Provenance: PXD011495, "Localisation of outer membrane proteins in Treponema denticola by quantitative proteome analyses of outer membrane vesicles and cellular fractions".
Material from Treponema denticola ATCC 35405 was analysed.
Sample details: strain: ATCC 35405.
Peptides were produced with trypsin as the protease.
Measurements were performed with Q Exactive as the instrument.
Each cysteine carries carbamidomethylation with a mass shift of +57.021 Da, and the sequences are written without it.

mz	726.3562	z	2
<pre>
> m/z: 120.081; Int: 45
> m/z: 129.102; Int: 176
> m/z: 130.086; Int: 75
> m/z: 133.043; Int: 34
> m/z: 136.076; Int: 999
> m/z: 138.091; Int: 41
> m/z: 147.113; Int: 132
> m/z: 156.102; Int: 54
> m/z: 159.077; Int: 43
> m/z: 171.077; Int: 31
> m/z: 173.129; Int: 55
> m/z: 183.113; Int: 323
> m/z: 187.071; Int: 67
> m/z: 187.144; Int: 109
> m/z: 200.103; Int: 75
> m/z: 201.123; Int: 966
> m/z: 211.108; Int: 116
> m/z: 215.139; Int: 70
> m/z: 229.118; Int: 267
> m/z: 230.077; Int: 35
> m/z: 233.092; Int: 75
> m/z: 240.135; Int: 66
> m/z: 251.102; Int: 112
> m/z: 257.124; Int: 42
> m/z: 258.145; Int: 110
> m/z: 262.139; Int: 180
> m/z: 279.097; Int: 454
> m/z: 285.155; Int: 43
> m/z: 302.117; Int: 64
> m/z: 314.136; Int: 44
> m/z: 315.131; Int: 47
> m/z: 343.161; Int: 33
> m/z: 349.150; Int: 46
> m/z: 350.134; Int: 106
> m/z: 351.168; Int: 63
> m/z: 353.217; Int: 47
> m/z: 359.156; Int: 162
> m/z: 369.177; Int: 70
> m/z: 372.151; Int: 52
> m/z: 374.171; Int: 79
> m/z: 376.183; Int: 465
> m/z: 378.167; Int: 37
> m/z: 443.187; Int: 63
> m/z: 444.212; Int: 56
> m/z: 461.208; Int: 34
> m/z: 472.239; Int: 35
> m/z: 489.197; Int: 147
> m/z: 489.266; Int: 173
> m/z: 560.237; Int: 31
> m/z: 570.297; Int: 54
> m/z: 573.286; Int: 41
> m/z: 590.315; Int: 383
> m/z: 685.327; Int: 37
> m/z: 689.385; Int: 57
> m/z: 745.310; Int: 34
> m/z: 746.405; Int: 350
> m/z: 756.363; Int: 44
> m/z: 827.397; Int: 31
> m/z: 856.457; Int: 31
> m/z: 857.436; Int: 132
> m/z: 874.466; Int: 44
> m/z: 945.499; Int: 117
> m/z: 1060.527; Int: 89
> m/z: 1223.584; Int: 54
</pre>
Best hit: EVYDAQGVTINDK (confidence 99%)
Modified residues: none
Molecular formula: C62H98N16O24
Theoretical neutral mass: 1450.6940 Da
Bonds covered: 11 of 12
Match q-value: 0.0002
Protein match: DNA-directed RNA polymerase subunit beta' (rpoC, Q73JJ8)
Precursor neutral mass: 1450.698 Da
Residues the ladder does not order: E1-V2
Fragment annotation: 129.102 y1-H2O | 130.086 y1-NH3 | 136.076 immonium Y | 147.113 y1 | 159.077 internal-DA-CO | 187.071 internal-DA | 187.144 internal-TI-CO | 200.103 internal-AQ | 201.123 a2 | 211.108 b2-H2O | 215.139 internal-TI | 229.118 b2 | 230.077 internal-ND | 240.135 internal-GVT-H2O | 251.102 internal-YD-CO | 257.124 internal-AQG | 258.145 internal-GVT | 262.139 y2 | 279.097 internal-YD | 285.155 internal-QGV | 315.131 internal-DAQ | 343.161 internal-IND | 350.134 internal-YDA | 359.156 y3-NH3 | 372.151 internal-DAQG | 374.171 b3-H2O | 376.183 y3 | 378.167 internal-VYD | 444.212 internal-TIND | 472.239 y4-NH3 | 489.197 b4-H2O | 489.266 y4 | 560.237 b5-H2O | 573.286 y5-NH3 | 590.315 y5 | 689.385 y6 | 745.310 b7-H2O | 746.405 y7 | 856.457 y8-H2O | 857.436 y8-NH3 | 874.466 y8 | 945.499 y9 | 1060.527 y10 | 1223.584 y11